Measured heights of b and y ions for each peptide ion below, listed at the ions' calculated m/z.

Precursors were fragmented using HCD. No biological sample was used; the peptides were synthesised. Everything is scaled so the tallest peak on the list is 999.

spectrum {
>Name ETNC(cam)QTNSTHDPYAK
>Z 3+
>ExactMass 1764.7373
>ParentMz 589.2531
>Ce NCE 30
147.1128,339 y1
218.1499,196 y2
231.0975,103 b2
365.6796,75 y6^2
459.7194,241 y8^2
478.2660,999 y4
516.7409,262 y9^2
567.2647,792 y10^2
593.2930,92 y5
631.2940,274 y11^2
711.3093,338 y12^2
730.3519,177 y6
768.3308,358 y13^2
918.4316,113 y8
1133.5222,90 y10
}

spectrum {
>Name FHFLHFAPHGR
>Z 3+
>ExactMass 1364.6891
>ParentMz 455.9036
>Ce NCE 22
175.1190,114 y1
233.6297,280 y4^2
269.1483,40 y5^2
285.1346,833 b2
341.6766,208 b5^2
342.6824,165 y6^2
369.1993,41 y3
411.2119,275 y7^2
415.2108,389 b6^2
432.2030,102 b3
450.7294,757 b7^2
466.2521,999 y4
467.7539,111 y8^2
537.2892,256 y5
541.2881,980 y9^2
545.2871,49 b4
609.8176,153 y10^2
682.3460,180 b5
684.3576,220 y6
900.4515,119 b7
}

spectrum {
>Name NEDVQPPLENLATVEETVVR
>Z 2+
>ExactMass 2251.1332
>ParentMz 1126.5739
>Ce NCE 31
175.1190,31 y1
244.0928,250 b2
274.1874,14 y2
359.1198,393 b3
373.2558,11 y3
458.1881,207 b4
474.3035,39 y4
586.2467,76 b5
603.3461,31 y5
683.2995,21 b6
732.3887,71 y6
785.4278,24 y14^2
831.4570,37 y7
833.9542,999 y15^2
893.4363,9 b8
897.9835,4 y16^2
932.5048,71 y8
1003.5419,91 y9
1022.4789,10 b9
1116.6259,33 y10
1230.6688,74 y11
1359.7114,38 y12
1472.7955,11 y13
1569.8483,56 y14
1666.9010,209 y15
1794.9596,10 y16
}

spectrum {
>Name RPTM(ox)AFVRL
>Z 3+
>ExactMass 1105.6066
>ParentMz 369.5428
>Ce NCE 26
132.1019,71 y1
251.6257,89 b4^2
254.1611,581 b2
267.6736,136 y4^2
287.1443,20 b5^2
288.2030,131 y2
303.1921,15 y5^2
355.2088,486 b3
376.7098,18 y6^2
387.2714,858 y3
427.2336,17 y7^2
502.2442,404 b4
534.3398,866 y4
573.2814,326 b5
605.3770,999 y5
720.3497,22 b6
752.4124,24 y6
}

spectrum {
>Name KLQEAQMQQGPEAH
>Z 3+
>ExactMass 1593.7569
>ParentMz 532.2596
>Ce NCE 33
156.0768,999 y1
227.1139,510 y2
242.1863,51 b2
250.1474,18 b4^2
255.6190,59 y5^2
285.6659,63 b5^2
319.6483,17 y6^2
349.6952,104 b6^2
356.1565,82 y3
370.2449,142 b3
383.6776,12 y7^2
415.2155,37 b7^2
449.1978,11 y8^2
453.2092,338 y4
479.2448,15 b8^2
499.2875,193 b4
510.2307,810 y5
543.2740,28 b9^2
570.3246,315 b5
571.7848,22 b10^2
638.2892,114 y6
698.3832,681 b6
766.3478,41 y7
829.4236,207 b7
897.3883,55 y8
957.4822,69 b8
}

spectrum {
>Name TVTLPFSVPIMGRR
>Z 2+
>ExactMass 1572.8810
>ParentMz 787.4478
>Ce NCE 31
175.1190,620 y1
201.1234,473 b2
302.1711,696 b3
580.3239,999 y10^2
636.8659,286 y11^2
687.3897,393 y12^2
729.4188,390 y6
915.5193,151 y8
1062.5876,99 y9
1159.6405,889 y10
1373.7722,112 y12
}

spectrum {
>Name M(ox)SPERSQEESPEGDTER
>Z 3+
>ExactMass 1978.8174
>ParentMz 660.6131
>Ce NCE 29
175.1190,52 y1
235.0747,307 b2
402.1801,858 y7^2
405.2092,129 y3
416.6845,31 b7^2
445.6961,194 y8^2
481.2058,121 b8^2
520.2361,45 y4
545.7271,136 b9^2
577.2576,298 y5
589.2432,77 b10^2
617.2712,16 b5
704.3032,21 b6
706.3002,204 y6
760.3346,34 y13^2
803.3530,838 y7
824.8559,29 y14^2
832.3618,74 b7
873.3823,999 y15^2
890.3850,294 y8
916.8983,123 y16^2
961.4044,71 b8
1019.4276,99 y9
1090.4470,128 b9
1148.4702,27 y10
1177.4790,190 b10
}

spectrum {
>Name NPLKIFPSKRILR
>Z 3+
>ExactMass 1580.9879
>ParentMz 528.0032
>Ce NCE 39
175.1190,455 y1
212.1030,89 b2
288.2030,87 y2
325.1870,113 b3
343.2452,12 y5^2
386.7612,13 y6^2
401.2871,23 y3
435.2876,299 y7^2
508.8218,568 y8^2
565.3638,877 y9^2
566.3661,67 b5
629.4113,999 y10^2
685.9534,365 y11^2
734.4797,50 y12^2
869.5679,74 y7
1016.6364,29 y8
}

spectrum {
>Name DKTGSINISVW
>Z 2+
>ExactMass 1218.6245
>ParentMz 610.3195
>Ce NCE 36
205.0972,999 y1
244.1292,91 b2
304.1656,199 y2
345.1768,54 b3
358.6823,52 b7^2
391.1976,13 y3
402.1983,37 b4
458.7404,11 b9^2
489.2303,72 b5
602.3144,142 b6
716.3574,283 b7
829.4414,80 b8
916.4734,73 b9
976.5098,16 y9
1015.5419,34 b10
1104.6047,11 y10
}

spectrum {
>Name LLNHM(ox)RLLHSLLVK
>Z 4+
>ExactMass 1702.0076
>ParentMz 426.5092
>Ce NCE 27
147.1128,538 y1
227.1754,238 b2
246.1812,184 y2
280.1943,32 y5^2
341.2183,30 b3
348.7238,38 y6^2
359.2653,192 y3
382.2184,91 b9^3
391.2105,110 b6^2
409.2532,34 y10^3
411.2291,72 b10^3
447.7525,105 b7^2
448.9238,64 b11^3
454.9395,212 y11^3
472.3493,65 y4
492.9538,999 y12^3
504.2946,165 b8^2
530.6484,880 y13^3
559.3813,176 y5
572.8240,130 b9^2
613.3761,114 y10^2
616.3400,466 b10^2
672.8821,290 b11^2
681.9056,146 y11^2
696.4403,98 y6
729.4241,111 b12^2
738.9270,33 y12^2
781.4138,42 b6
894.4978,34 b7
}

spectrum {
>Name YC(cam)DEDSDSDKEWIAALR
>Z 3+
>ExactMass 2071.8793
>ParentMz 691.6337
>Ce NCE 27
175.1190,64 y1
288.2030,22 y2
324.1013,239 b2
359.2401,50 y3
430.2773,183 y4
439.1282,57 b3
493.7927,30 y8^2
543.3613,134 y5
568.1708,25 b4
594.8222,69 y10^2
652.3357,51 y11^2
683.1978,15 b5
695.8517,150 y12^2
729.4406,166 y6
753.3652,147 y13^2
817.8865,162 y14^2
858.4832,99 y7
875.4000,999 y15^2
955.4153,401 y16^2
986.5782,32 y8
1101.6051,22 y9
1188.6372,15 y10
}

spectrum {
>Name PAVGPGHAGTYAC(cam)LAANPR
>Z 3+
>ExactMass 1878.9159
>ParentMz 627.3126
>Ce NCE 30
169.0972,999 b2
175.1190,380 y1
268.1656,329 b3
272.1717,163 y2
325.1870,266 b4
386.2146,123 y3
401.2054,157 y7^2
457.2518,381 y4
504.7485,178 b11^2
518.2557,185 y9^2
528.2889,652 y5
540.2671,196 b12^2
641.3729,422 y6
778.3754,284 y15^2
801.4036,586 y7
806.8861,514 y16^2
845.4265,228 b10
856.4203,622 y17^2
872.4407,458 y8
891.9388,273 y18^2
1035.5040,175 y9
1079.5269,187 b12
}